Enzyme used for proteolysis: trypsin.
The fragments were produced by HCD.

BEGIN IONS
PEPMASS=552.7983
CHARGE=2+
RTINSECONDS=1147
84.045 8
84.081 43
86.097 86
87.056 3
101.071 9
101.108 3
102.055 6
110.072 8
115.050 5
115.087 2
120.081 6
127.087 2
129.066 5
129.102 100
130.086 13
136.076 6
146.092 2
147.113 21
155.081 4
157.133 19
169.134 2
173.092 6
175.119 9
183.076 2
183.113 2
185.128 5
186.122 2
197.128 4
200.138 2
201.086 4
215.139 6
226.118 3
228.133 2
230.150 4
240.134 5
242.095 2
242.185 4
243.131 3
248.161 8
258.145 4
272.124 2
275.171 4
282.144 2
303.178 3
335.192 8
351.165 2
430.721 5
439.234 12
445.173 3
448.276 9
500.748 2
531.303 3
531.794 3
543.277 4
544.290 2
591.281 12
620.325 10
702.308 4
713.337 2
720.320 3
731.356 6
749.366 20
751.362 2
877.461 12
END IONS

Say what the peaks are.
{"immonium E-H2O": 84.045, "immonium K-NH3": 84.081, "immonium L/I": 86.097, "a1": 87.056, "immonium K": 101.108, "immonium E": 102.055, "b1": 115.050, "y1-H2O": 129.102, "y1-NH3": 130.086, "y1": 147.113, "a2": 200.138, "b2": 228.133, "y2-H2O": 230.150, "internal KE-H2O": 240.134, "internal IK": 242.185, "y2": 248.161, "internal KE": 258.145, "y3": 335.192, "y8-NH3 2+": 430.721, "y8 2+": 439.234, "y4": 448.276, "parent-NH3 2+": 544.290, "y6": 620.325, "y7-H2O": 731.356, "y7": 749.366, "y8": 877.461}

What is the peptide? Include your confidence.
[+43.0058]-AIKEGDLSTK - 0.99

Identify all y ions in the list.
y1, y2, y3, y4, y6, y7 and y8.

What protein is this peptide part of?
Protein-glutamine gamma-glutamyltransferase 2 (TGM2, P21980), residues 378 to 387.